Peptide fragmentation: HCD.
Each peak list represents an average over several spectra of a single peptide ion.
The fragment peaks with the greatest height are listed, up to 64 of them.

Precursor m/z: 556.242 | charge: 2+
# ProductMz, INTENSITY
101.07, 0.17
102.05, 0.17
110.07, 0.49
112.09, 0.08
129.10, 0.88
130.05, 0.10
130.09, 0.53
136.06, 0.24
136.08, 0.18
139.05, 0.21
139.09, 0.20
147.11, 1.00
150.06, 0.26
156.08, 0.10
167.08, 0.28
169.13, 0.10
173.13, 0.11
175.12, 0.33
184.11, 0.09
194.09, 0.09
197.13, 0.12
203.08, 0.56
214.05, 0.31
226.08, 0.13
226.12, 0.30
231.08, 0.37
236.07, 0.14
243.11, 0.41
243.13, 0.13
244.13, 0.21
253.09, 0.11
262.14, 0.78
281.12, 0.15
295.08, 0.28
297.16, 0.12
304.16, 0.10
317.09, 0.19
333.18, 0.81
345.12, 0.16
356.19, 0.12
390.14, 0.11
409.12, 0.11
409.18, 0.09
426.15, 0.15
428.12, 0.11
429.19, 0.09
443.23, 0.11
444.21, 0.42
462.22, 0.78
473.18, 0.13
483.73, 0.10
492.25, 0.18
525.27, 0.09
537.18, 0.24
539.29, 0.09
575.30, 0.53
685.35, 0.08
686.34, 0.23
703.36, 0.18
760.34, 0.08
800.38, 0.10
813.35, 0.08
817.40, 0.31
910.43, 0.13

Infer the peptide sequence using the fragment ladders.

Given a precursor m/z of 556.242 and a charge of 2+, the neutral mass equals 1110.469 Da.

y fragments, read from the C-terminus, starting with one water and one proton (19.018):
y1 147.11: +128.09 = K
y2 262.14: +115.03 = D
y3 333.18: +71.04 = A
y4 462.22: +129.04 = E
y5 575.30: +113.08 = L/I
y6 703.36: +128.06 = Q
y7 817.40: +114.04 = N
Gap between the last y ion and the whole peptide (MH+): 294.08 = a gap consistent with M(+15.99) + M(+15.99)

In the b series, reading runs from the N-terminus and begins at a proton (1.007):
b2 295.08: +294.07 = a gap consistent with M(+15.99) + M(+15.99)
b3 409.12: +114.04 = N
b4 537.18: +128.06 = Q

These steps get as far as {294.07}NQLEADK, leaving the gaps open. Read L as L or I.

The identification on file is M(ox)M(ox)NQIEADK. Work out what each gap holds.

294.07 = M(ox)M(ox) (calculated 294.071)
Peptide mass: 1110.469 Da (calculated).

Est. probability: 99%
Fragment matches:
ion	m/z
y1	147.11
y2	262.14
y3	333.18
y4	462.22
y5	575.30
y6	703.36
y7	817.40
b2	295.08
b3	409.12
b4	537.18
y1-H2O	129.10
y1-NH3	130.09
y2-H2O	244.13
y4-H2O	444.21
y6-H2O	685.35
y6-NH3	686.34
y7-NH3	800.38
b2-CH4SO	231.08
b3-CH4SO	345.12
b4-CH4SO	473.18
int. NQ	243.11
int. IE	243.13
int. NQI	356.19
int. M(ox)NQ	390.14
int. IEAD	429.19
imm Q	101.07
imm E	102.05